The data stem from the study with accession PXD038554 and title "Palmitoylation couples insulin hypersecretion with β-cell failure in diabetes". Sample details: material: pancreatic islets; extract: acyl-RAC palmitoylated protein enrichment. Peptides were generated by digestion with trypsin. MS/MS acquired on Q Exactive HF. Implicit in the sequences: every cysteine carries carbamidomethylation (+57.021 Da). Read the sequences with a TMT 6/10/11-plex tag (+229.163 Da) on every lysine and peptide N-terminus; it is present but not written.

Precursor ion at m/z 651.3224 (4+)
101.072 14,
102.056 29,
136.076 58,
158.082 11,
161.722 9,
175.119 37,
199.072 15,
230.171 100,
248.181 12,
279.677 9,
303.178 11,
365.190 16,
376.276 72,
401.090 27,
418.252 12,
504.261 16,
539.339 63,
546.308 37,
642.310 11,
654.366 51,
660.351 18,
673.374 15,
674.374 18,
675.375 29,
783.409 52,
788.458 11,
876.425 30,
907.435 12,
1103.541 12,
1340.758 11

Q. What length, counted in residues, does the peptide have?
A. A total of 18 residues.

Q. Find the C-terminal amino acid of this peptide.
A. K = lysine.

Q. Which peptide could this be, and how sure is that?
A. TSQNSELNNM[Oxidation]QDLVEDYK
Match probability: 0.99

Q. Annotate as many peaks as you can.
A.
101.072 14 imm. Q,
102.056 29 imm. E,
136.076 58 imm. Y,
158.082 11 unknown,
161.722 9 unknown,
175.119 37 unknown,
199.072 15 unknown,
230.171 100 tag ion,
248.181 12 unknown,
279.677 9 unknown,
303.178 11 unknown,
365.190 16 unknown,
376.276 72 y1,
401.090 27 unknown,
418.252 12 b2,
504.261 16 unknown,
539.339 63 y2,
546.308 37 b3,
642.310 11 unknown,
654.366 51 y3,
660.351 18 b4,
673.374 15 unknown,
674.374 18 unknown,
675.375 29 unknown,
783.409 52 y4,
788.458 11 unknown,
876.425 30 b6,
907.435 12 unknown,
1103.541 12 unknown,
1340.758 11 unknown

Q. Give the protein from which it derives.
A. Keratin, type II cytoskeletal 2 epidermal (KRT2, P35908, Homo sapiens), residues 248 to 265.

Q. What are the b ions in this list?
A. b2, b3, b4 and b6.

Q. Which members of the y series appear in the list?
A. y1, y2, y3 and y4.